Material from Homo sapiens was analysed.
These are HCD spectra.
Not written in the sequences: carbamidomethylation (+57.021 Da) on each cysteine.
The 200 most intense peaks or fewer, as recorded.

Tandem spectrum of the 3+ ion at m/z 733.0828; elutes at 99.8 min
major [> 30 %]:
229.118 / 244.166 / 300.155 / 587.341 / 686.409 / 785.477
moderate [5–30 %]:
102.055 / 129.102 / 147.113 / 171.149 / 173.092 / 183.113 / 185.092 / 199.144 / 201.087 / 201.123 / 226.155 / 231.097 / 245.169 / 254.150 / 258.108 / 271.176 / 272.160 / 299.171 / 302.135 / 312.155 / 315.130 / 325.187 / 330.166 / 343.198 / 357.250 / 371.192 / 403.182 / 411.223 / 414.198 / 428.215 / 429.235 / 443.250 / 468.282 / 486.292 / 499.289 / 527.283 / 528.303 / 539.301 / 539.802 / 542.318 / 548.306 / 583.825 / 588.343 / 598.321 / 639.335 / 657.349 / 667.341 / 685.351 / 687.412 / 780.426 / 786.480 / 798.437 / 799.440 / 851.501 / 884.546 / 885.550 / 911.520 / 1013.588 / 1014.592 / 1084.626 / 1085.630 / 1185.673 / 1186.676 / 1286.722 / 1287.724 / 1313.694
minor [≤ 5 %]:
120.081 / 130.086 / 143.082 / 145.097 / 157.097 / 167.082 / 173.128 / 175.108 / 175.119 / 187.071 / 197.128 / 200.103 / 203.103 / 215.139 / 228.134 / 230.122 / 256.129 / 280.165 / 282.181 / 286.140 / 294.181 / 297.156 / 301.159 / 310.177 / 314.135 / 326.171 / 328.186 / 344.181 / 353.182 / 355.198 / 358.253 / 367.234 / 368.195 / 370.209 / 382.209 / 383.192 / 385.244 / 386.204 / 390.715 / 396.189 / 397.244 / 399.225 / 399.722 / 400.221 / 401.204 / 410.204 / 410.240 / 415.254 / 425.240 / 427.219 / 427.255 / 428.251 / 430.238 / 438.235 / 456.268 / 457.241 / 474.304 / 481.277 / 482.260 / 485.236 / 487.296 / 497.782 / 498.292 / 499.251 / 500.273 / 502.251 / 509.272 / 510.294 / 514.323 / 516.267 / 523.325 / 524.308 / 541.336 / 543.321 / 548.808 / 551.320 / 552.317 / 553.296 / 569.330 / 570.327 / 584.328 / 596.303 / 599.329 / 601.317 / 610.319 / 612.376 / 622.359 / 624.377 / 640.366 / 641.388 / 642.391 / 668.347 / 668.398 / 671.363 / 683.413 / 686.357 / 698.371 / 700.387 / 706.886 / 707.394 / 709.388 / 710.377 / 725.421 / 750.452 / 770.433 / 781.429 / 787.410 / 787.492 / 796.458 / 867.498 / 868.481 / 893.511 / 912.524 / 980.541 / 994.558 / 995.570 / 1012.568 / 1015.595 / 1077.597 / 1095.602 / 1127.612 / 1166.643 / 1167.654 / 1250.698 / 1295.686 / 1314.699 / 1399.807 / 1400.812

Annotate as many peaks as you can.
147.113 y1+, 244.166 y2+, 357.250 y3+, 486.292 y4+, 587.341 y5+, 686.409 y6+, 785.477 y7+, 884.546 y8+, 1013.588 y9+, 1084.626 y10+, 1185.673 y11+, 1286.722 y12+, 1399.807 y13+, 229.118 b2+, 300.155 b3+, 371.192 b4+, 428.215 b5+, 527.283 b6+, 598.321 b7+, 685.351 b8+, 798.437 b9+, 911.520 b10+, 1012.568 b11+, 1313.694 b14+, 129.102 y1-H2O+, 130.086 y1-NH3+, 226.155 y2-H2O+, 468.282 y4-H2O+, 569.330 y5-H2O+, 668.398 y6-H2O+, 498.292 y9-H2O++, 1167.654 y11-H2O+, 353.182 b4-H2O+, 410.204 b5-H2O+, 509.272 b6-H2O+, 667.341 b8-H2O+, 780.426 b9-H2O+, 893.511 b10-H2O+, 994.558 b11-H2O+, 1095.602 b12-H2O+, 1166.643 b13-H2O+, 1295.686 b14-H2O+, 201.123 a2+, 272.160 a3+, 343.198 a4+, 400.221 a5+, 499.289 a6+, 570.327 a7+, 143.082 int AA, 145.097 int TA-CO, 157.097 int GV, 171.149 int VV-CO, 173.092 int TA, 175.108 int TT-CO, 185.092 int TT-H2O, 187.071 int DA, 197.128 int LT-H2O, 199.144 int VV, 200.103 int AAG, 201.087 int AE, 203.103 int TT, 215.139 int LT, 228.134 int AGV, 231.097 int TE, 258.108 int DAA, 299.171 int AAGV, 302.135 int TAE, 310.177 int EVV-H2O, 312.155 int VTE-H2O, 315.130 int DAAG, 326.171 int TEI-H2O, 328.186 int EVV, 330.166 int VTE, 344.181 int TEI, 385.244 int ASLL, 399.225 int AEVV, 401.204 int TAEV, 403.182 int TTAE, 415.254 int SLLT, 427.255 int EVVV, 429.235 int VVTE, 443.250 int VTEI, 102.055 imm E, 230.122 b2+ 13C, 245.169 y2+ 13C, 301.159 b3+ 13C, 358.253 y3+ 13C, 430.238 int VVTE 13C, 487.296 y4+ 13C, 588.343 y5+ 13C, 599.329 b7+ 13C, 668.347 b8-H2O+ 13C, 686.357 b8+ 13C, 687.412 y6+ 13C, 781.429 b9-H2O+ 13C, 786.480 y7+ 13C, 799.440 b9+ 13C, 885.550 y8+ 13C, 912.524 b10+ 13C, 995.570 b11-H2O+ 13C, 1014.592 y9+ 13C, 1015.595 y9+ 13C2, 1085.630 y10+ 13C, 1186.676 y11+ 13C, 1287.724 y12+ 13C, 1314.699 b14+ 13C, 1400.812 y13+ 13C

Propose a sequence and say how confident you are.
LDAAGVASLLTTAEVVVTEIPK - 0.99

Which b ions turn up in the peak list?
b2, b3, b4, b5, b6, b7, b8, b9, b10, b11 and b14.

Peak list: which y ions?
y1, y2, y3, y4, y5, y6, y7, y8, y9, y10, y11, y12 and y13.

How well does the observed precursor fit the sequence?
m/z calculated: 733.0824. Resulting error: +0.6 ppm.

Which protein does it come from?
60 kDa heat shock protein, mitochondrial (HSPD1, P10809), residues 530 to 551.